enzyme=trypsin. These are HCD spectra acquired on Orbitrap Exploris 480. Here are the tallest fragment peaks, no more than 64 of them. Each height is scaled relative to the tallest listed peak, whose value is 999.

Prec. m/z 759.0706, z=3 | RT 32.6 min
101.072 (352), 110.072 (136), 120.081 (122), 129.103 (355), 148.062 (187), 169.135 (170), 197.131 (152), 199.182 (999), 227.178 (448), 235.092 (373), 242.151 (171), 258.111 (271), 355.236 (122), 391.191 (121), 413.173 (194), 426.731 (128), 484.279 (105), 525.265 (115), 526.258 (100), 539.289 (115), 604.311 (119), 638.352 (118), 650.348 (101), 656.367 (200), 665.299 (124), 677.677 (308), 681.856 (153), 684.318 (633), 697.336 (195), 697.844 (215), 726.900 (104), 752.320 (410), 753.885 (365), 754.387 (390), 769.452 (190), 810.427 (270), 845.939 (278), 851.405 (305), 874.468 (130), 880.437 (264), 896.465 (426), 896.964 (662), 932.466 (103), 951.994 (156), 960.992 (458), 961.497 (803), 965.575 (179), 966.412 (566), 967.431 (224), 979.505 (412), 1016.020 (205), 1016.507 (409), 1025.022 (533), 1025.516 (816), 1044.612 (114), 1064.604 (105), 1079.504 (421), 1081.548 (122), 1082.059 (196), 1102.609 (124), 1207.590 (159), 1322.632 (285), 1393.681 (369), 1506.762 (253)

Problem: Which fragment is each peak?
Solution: 665.30 [y5], 752.32 [y6 +S], 851.41 [y7 +V], 966.41 [y8 +D], 1079.50 [y9 +L], 1207.59 [y10 +K], 604.31 [y10++], 1322.63 [y11 +D], 1393.68 [y12 +A], 697.34 [y12++], 1506.76 [y13 +L], 753.89 [y13++], 810.43 [y14++ +I], 845.94 [y15++ +A], 896.47 [y16++ +T], 960.99 [y17++ +E], 1025.02 [y18++ +Q], 1081.55 [y19++ +L], 227.18 [b2 +LL], 355.24 [b3 +Q], 484.28 [b4 +E], 656.37 [b6 +TA], 769.45 [b7 +I], 951.99 [y17-H2O++], 1016.02 [y18-H2O++], 1016.51 [y18-NH3++], 638.35 [b6-H2O], 199.18 [a2], 242.15 [internal LQ], 258.11 [internal QE], 101.07 [imm(Q)], 754.39 [y13++ 13C], 896.96 [y16++ 13C], 961.50 [y17++ 13C], 1025.52 [y18++ 13C], 1082.06 [y19++ 13C]

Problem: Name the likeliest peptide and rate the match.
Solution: LLQETAILADKLDVSEEMTR (99%)
Another precursor seems to contribute: GFHENVPVVPVVIEKAEVVSE (3+, m/z 759.75): 148.06 [y1], 235.09 [y2], 684.32 [b6], 880.44 [b8], 979.51 [b9], 1102.61 [y10]